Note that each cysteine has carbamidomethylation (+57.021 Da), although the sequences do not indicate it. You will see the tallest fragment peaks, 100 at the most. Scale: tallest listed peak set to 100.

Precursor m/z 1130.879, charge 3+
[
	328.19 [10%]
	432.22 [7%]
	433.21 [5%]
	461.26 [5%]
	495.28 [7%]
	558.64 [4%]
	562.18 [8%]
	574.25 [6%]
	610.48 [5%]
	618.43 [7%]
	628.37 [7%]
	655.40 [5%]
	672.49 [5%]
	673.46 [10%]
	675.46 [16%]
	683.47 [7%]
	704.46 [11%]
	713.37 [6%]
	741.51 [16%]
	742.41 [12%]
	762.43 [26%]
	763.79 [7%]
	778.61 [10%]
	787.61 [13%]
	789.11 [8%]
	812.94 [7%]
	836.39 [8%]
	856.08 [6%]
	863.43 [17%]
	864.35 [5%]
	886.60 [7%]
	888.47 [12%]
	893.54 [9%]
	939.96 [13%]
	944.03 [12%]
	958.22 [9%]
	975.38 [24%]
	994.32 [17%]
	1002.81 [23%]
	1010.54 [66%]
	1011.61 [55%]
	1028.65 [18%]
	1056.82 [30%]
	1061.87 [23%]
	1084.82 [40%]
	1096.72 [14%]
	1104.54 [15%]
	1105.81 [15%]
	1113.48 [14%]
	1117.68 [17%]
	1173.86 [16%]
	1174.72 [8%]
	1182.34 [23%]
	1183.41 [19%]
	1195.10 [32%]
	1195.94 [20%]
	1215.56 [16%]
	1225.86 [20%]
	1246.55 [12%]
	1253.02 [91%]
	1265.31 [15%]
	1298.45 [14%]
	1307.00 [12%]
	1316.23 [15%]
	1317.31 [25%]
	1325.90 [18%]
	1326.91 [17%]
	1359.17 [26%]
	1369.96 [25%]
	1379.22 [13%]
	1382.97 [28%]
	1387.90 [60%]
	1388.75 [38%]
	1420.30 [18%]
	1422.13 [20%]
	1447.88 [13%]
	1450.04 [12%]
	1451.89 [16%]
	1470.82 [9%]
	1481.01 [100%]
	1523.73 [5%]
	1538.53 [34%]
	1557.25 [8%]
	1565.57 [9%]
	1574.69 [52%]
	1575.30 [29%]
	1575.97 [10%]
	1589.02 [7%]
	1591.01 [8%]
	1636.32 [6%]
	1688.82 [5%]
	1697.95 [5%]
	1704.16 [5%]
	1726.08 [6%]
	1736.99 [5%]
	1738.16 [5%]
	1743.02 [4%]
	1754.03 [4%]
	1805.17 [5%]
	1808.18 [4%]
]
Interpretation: TSQDPVIFDSQIKDNDTVYTIFTSGSTGEPK
Conf.: 90%
Modifications: none
Molecular formula: C148H228N36O55
Calculated mass: 3389.6151 Da
Bond coverage: 11 of 30
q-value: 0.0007
Source protein: D-alanine--D-alanyl carrier protein ligase (dltA, A6QFE3)
Position in protein: 122-152
Protein's organism: Staphylococcus aureus
Observed mass: 3389.615 Da
Residues whose order the peaks leave open: T1-D4, P5-V6, D9-N15, D16-V18, Y19-I21, S26-K31
Ions assigned:
  432.22 b4
  618.43 y6
  628.37 b6
  675.46 y7
  713.37 a7
  741.51 b7
  762.43 y8
  863.43 y9
  864.35 y9 isotope
  888.47 b8
  893.54 b16-H2O(2+)
  944.03 b17-H2O(2+)
  1002.81 b18(2+)
  1010.54 y10
  1182.34 b21-H2O(2+)
  1325.90 y24(2+)
  1387.90 y13
  1388.75 y13 isotope
  1574.69 b14 or b29(2+)
  1636.32 y30-H2O(2+)
  1688.82 b15

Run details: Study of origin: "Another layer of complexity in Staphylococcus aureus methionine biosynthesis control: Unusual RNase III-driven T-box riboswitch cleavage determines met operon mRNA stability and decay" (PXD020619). Source species: Staphylococcus aureus subsp. aureus str. Newman. Recorded for this sample: strain: Newman; material: cells; medium: chemically defined medium without methionine; treatment: methionine addition after methionine deprivation; dose: 10 mM methionine. Proteolysis was carried out with trypsin. Fragments were measured at unit resolution, so match them within 0.5 m/z.